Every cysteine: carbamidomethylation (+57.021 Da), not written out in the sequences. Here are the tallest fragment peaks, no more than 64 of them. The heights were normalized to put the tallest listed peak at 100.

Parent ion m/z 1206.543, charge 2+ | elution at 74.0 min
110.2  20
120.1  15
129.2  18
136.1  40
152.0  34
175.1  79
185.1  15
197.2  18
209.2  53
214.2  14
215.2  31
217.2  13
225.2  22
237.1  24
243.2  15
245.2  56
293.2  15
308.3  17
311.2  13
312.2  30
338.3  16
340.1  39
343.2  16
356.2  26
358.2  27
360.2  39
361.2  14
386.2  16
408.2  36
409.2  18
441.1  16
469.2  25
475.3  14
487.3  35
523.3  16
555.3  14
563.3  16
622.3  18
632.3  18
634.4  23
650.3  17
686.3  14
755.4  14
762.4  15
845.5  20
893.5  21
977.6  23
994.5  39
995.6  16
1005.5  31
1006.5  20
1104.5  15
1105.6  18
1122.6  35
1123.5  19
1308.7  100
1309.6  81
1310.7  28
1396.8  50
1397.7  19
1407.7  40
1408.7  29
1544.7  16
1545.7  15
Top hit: EIDEYFAHVWQTMQACIDR
Reliability: near certain
PTMs: only the fixed ones | Calculated monoisotopic mass: 2411.0675 Da | Intensity explained: 57% | From protein: L-serine dehydratase 1 (sdaA, P16095) | Position in protein: 204-222 | Neutral mass: 2411.071 Da
What each peak is: imm. H (110.2); imm. F (120.1); imm. Y (136.1); y1 (175.1); a2 (215.2); b2-H2O (225.2); b2 (243.2); b3-H2O (340.1); b3 (358.2); y3-NH3 (386.2); b4-H2O (469.2); b4 (487.3); y4 (563.3); a5 (622.3); b5-H2O (632.3); y5 (634.4); b5 (650.3); y6 (762.4); y7 (893.5); y8 (994.5); y8+i (995.6); b8 (1005.5); b8+i (1006.5); b9 (1104.5); y9-NH3 (1105.6); y9 (1122.6); y9+i (1123.5); y10 (1308.7); y10+i (1309.6); y11 (1407.7); y11+i (1408.7); y12 (1544.7); y12+i (1545.7)

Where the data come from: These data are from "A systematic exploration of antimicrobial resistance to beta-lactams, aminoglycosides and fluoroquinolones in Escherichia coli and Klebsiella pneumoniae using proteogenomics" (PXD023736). Organism(s): Escherichia coli. The sample: material: cell pellet; medium: Mueller-Hinton II broth; time: overnight culture. Proteolysis was carried out with trypsin. The peptide ions were fragmented by HCD; the mass spectrometer was Orbitrap Fusion Lumos. Fragment m/z values are accurate only to about 0.5.